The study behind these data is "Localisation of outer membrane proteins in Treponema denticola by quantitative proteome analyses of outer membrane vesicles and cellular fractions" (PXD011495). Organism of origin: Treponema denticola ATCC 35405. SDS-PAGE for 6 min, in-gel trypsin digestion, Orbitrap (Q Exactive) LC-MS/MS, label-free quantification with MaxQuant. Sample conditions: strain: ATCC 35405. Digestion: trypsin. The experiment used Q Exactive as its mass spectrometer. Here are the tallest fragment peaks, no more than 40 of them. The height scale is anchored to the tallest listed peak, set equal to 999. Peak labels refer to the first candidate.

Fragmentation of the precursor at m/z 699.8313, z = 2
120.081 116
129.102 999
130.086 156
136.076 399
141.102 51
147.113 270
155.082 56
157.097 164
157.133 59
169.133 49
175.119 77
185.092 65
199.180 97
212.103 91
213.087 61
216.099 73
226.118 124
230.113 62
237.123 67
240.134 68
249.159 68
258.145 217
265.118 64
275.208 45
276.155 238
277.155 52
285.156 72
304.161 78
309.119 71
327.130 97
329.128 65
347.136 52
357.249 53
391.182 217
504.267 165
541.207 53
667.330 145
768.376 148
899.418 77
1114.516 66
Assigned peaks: 147.113 = y1 +K, 276.155 = y2 +E, 391.182 = y3 +D, 504.267 = y4 +L, 667.330 = y5 +Y, 768.376 = y6 +T, 899.418 = y7 +M, 1114.516 = y9 +TN, 157.097 = b2 +GV, 285.156 = b3 +Q, 130.086 = y1-NH3, 258.145 = y2-H2O, 129.102 = a2, 212.103 = int QT-H2O, 216.099 = int TN, 230.113 = int QT, 237.123 = int TY-CO, 249.159 = int YL-CO, 265.118 = int TY, 277.155 = int YL, 329.128 = int TNM-H2O, 347.136 = int TNM, 136.076 = Imm-Y
Ranked matches:
1. GVQTNMTYLDEK (near certain)
PTMs: none
Chemical formula: C59H95N15O22S
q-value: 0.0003
Species: Treponema denticola
Order taken from the database: G1-V2, T4-N5